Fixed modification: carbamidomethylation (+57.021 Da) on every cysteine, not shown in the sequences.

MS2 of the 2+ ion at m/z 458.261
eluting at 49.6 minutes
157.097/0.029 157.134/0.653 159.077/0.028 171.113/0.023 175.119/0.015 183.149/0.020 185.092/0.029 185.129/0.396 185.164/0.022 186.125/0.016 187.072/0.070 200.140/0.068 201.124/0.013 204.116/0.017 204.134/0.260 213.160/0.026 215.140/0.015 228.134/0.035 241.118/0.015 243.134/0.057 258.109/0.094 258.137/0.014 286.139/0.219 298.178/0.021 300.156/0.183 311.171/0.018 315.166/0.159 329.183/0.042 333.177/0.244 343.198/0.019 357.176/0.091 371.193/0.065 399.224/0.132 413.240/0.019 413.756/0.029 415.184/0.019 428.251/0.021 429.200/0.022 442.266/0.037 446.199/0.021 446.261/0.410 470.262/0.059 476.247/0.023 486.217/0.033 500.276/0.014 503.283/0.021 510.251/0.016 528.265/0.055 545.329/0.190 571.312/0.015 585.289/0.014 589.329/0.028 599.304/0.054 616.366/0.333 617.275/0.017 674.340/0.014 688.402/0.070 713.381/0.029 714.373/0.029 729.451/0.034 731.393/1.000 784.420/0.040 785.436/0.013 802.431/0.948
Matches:
- IADAVLEGK - confident, 99%
Formula: C40H70N10O14 | Calculated mass: 914.5073 Da | Share of listed intensity explained: 87% | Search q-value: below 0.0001 | Source protein: Small ribosomal subunit protein uS2 (rpsB, O67809) | Protein positions: 217-225
Identified fragments: 204.134 is y2+, 333.177 is y3+, 446.261 is y4+, 545.329 is y5+, 616.366 is y6+, 731.393 is y7+, 802.431 is y8+, 185.129 is b2+, 300.156 is b3+, 371.193 is b4+, 470.262 is b5+, 186.125 is y2-H2O+, 315.166 is y3-H2O+, 428.251 is y4-H2O+, 713.381 is y7-H2O+, 714.373 is y7-NH3+, 784.420 is y8-H2O+, 157.134 is a2+, 343.198 is a4+, 442.266 is a5+, 159.077 is int AD-CO, 171.113 is int AV, 185.164 is int VL-CO, 187.072 is int AD, 213.160 is int VL, 215.140 is int LE-CO, 243.134 is int LE, 258.109 is int ADA, 286.139 is int DAV, 357.176 is int ADAV, 399.224 is int DAVL, 413.240 is int AVLE

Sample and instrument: Species of origin: Aquifex aeolicus. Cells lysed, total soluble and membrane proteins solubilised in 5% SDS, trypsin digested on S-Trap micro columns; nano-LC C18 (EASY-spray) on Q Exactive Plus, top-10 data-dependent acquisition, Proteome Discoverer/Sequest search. Sample conditions: strain: VF5; material: cells; medium: SME mineral medium with thiosulfate under H2/CO2; time: late exponential phase; extract: total protein extract (5% SDS), S-Trap digestion. Protease: trypsin. Dissociation method: HCD.